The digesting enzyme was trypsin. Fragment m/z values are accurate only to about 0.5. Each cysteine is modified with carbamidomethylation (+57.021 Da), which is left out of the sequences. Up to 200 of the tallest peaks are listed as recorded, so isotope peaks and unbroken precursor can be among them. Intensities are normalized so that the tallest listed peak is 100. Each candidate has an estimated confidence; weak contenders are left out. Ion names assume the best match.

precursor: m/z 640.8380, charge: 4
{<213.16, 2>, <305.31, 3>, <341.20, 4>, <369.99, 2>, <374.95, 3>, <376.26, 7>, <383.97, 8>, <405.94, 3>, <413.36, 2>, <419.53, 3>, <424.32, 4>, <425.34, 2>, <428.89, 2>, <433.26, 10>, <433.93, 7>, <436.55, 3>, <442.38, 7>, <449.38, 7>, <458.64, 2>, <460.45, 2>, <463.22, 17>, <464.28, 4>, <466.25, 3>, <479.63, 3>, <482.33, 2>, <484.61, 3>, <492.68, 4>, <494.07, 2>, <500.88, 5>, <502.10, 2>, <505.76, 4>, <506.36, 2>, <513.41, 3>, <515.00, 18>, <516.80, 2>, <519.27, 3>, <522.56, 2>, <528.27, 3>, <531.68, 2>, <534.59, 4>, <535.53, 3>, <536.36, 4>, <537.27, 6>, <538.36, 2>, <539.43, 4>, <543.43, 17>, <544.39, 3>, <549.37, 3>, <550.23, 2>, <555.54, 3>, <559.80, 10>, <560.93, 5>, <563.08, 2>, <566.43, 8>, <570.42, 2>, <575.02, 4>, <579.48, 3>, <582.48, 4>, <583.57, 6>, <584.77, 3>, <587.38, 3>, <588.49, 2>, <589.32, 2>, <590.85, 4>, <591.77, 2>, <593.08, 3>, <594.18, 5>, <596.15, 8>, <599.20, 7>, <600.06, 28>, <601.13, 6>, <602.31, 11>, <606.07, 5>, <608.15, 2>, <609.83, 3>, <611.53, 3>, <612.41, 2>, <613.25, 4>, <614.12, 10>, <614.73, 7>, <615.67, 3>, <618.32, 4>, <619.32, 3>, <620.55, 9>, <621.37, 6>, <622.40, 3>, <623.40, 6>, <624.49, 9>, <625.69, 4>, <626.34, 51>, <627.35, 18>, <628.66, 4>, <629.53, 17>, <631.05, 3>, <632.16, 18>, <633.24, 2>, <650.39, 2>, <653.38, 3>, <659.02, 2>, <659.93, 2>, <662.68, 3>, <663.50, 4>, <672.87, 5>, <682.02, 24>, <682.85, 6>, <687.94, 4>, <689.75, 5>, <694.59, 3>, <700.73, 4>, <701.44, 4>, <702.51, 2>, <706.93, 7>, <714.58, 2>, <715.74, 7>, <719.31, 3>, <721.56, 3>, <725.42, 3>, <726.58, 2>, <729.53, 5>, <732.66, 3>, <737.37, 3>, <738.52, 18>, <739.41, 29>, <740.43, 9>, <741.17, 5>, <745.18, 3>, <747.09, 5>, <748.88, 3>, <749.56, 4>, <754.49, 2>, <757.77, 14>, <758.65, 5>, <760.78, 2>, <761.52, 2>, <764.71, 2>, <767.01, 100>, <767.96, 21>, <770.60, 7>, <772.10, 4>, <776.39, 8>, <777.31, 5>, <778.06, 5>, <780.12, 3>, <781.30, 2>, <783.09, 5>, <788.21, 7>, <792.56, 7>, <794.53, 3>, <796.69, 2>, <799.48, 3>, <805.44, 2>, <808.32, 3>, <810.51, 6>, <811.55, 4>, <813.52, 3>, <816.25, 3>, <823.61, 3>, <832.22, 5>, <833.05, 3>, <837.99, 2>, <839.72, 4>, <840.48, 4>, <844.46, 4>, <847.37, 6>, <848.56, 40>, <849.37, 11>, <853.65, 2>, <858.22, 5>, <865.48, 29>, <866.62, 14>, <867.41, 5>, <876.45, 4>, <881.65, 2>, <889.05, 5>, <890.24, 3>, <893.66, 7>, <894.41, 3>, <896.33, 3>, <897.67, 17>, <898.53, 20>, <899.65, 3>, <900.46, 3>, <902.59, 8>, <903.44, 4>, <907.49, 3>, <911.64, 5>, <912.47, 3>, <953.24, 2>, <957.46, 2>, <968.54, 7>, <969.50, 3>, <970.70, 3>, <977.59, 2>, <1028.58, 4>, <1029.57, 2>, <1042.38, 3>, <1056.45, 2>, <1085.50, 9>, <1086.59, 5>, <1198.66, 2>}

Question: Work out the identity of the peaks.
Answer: 213.16 b2; 341.20 b3; 376.26 y4; 433.26 b8++; 463.22 y5; 464.28 y5 isotope; 515.00 b9++; 543.43 b10++; 566.43 y11++; 626.34 y6; 627.35 y6 isotope; 629.53 y13-H2O++; 682.02 y14++; 738.52 y15++; 739.41 y7; 740.43 y7 isotope; 767.01 y16++; 810.51 y8; 848.56 y17++; 865.48 b8; 866.62 b8 isotope; 902.59 b18-H2O++; 968.54 y10; 969.50 y10 isotope; 1028.58 b9; 1029.57 b9 isotope; 1085.50 b10; 1086.59 b10 isotope

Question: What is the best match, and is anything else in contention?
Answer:
1. LVQTPVQVYGLSGSYASALYSAASK	0.99

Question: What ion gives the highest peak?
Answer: The ion y16++ accounts for m/z 767.01: the last 16 residues (GLSGSYASALYSAASK), charge 2+.

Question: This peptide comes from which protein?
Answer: Oligomycin sensitivity conferral protein (A0A8W8J504), residues 22 to 46.

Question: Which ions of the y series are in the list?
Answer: y4, y5, y6, y7, y8, y10, y11, y14, y15, y16 and y17.

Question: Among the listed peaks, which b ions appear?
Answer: b2, b3, b8, b9 and b10.